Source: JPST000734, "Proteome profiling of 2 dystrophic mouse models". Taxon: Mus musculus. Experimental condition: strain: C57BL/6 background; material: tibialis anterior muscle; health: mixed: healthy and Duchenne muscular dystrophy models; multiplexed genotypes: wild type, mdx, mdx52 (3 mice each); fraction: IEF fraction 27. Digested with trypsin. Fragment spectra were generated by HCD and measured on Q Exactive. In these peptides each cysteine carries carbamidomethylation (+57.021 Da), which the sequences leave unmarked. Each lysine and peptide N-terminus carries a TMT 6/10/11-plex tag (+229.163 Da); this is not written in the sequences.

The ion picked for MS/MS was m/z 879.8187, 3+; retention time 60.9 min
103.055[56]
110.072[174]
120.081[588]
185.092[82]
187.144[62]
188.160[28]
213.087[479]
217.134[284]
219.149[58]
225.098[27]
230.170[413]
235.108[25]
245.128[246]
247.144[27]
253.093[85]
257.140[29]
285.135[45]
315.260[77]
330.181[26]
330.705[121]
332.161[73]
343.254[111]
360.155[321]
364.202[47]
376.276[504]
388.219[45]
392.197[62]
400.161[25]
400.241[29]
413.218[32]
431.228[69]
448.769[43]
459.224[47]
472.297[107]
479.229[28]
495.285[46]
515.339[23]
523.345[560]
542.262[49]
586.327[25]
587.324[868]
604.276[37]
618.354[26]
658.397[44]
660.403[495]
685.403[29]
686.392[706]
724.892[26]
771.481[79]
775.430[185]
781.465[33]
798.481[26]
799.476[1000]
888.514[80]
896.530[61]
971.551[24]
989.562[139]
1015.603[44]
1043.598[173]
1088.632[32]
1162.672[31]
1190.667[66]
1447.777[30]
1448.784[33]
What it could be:
1. IEDVLPFFPDFVTIDHFK	very strong
Modified residues: only the fixed ones
Elemental formula: C123[13C]8H191N23[15N]2O32
Calculated mass: 2636.4296 Da
Intensity explained: 93%
Bond coverage: 16 of 17
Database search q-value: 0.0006
Species: Mus musculus
Observed mass: 2636.434 Da
Assigned peaks: imm H = 110.072 | imm F = 120.081 | internal-PD-CO = 185.092 | internal-PD = 213.087 | internal-PF-CO = 217.134 | internal-FV-CO = 219.149 | internal-DH-CO = 225.098 | whole tag = 230.170 | internal-PF = 245.128 | internal-FV = 247.144 | internal-DH = 253.093 | internal-HF-CO = 257.140 | internal-HF = 285.135 | a1 = 315.260 | y3²⁺ = 330.705 | b1 = 343.254 | internal-FPD = 360.155 | y1 = 376.276 | y4²⁺ = 388.219 | internal-PFF = 392.197 | internal-DHF = 400.161 | internal-PDFV = 459.224 | b2 = 472.297 | y6²⁺ = 495.285 | y2 = 523.345 | b3 = 587.324 | internal-PFFPD = 604.276 | y8²⁺ = 618.354 | a4 = 658.397 | y3 = 660.403 | b4 = 686.392 | a5 = 771.481 | y4 = 775.430 | b5-H2O = 781.465 | b5 = 799.476 | y5 = 888.514 | b6 = 896.530 | y6-H2O = 971.551 | y6 = 989.562 | a7 = 1015.603 | b7 = 1043.598 | y7 = 1088.632 | a8 = 1162.672 | b8 = 1190.667 | y10 = 1447.777 | y10 M+1 = 1448.784